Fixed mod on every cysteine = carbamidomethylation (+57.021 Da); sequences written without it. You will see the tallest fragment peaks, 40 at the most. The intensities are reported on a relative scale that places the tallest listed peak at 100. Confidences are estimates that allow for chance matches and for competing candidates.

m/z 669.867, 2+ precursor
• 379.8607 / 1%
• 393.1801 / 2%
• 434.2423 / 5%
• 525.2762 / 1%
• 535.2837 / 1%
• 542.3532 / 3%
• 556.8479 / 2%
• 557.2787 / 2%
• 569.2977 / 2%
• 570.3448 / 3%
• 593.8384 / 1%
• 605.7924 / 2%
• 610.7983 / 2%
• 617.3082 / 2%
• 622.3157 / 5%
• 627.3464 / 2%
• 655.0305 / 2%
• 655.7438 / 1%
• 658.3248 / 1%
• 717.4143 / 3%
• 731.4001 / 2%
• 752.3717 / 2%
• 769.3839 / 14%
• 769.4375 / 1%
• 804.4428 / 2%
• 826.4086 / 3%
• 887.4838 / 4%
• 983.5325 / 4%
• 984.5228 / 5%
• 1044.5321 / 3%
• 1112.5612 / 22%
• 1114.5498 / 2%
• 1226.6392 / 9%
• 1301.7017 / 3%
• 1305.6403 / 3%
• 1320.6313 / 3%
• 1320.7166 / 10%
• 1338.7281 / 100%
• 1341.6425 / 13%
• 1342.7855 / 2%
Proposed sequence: ILEK[+86.0368]FSTWTK
Posterior probability: 0.90
Alternative assignments: nothing close
Mods: hydroxyisobutyrylation on K4
Formula: C64H99N13O18
Calculated mass: 1337.7231 Da
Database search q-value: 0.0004
Precursor neutral mass: 1337.719 Da
Specificity: one end was not made by the enzyme
Order not fixed by the main ion series: W8-K10
Peak assignments: 1338.7281 -> prec | 1112.5612 -> y8 | 769.3839 -> y6 | 434.2423 -> y3 | 622.3157 -> y5 | 887.4838 -> b7-H2O | 983.5325 -> y7 | 570.3448 -> b4 | 542.3532 -> a4 | 717.4143 -> b5 | 804.4428 -> b6 | 752.3717 -> y6-NH3 | 535.2837 -> y4

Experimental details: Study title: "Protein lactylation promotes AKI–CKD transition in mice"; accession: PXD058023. organism=Mus musculus. Sample details: material: kidney. Peptides were produced with trypsin as the protease. Acquired on timsTOF Pro. Where isotope peaks gave a fragment's charge, it was converted to its singly charged m/z.